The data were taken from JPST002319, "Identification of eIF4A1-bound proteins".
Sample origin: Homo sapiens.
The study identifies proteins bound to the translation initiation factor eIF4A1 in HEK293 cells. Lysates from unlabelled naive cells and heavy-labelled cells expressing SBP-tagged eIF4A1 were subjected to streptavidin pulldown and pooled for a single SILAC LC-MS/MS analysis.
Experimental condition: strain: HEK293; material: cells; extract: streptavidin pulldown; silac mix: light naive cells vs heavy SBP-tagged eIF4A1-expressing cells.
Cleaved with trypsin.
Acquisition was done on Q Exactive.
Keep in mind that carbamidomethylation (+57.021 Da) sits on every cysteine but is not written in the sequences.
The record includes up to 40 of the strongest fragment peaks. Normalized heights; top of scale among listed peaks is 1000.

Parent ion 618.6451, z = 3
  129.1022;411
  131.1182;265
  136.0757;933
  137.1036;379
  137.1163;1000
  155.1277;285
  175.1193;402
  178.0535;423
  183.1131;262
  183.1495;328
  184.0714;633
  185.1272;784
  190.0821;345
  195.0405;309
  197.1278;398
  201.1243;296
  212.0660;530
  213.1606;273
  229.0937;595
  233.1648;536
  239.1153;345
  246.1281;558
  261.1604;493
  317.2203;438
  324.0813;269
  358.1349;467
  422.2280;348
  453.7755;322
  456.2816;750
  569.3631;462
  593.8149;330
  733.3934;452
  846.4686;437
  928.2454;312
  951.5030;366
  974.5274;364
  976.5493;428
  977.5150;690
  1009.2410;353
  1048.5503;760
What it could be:
#1 NNEPLTHAMYNLASLR(+10.01) (0.99)
Chemical formula: C73[13C]6H126N20[15N]4O25S
Monoisotopic mass: 1852.9129 Da
Precursor error: +0.3 ppm
Matched intensity: 35%
Bond coverage: 8 of 15
From protein: ATP-dependent RNA helicase DHX30 (DHX30, Q7L2E3)
Location: 321-336
Species: Homo sapiens
Order not fixed by the main ion series: P4-H7, Y10-N11, A13-L15
Explained peaks:
185.1272,y1
456.2816,y4
569.3631,y5
846.4686,y7
977.5150,y8
1048.5503,y9
229.0937,b2
358.1349,b3
212.0660,b2-NH3
136.0757,Y immonium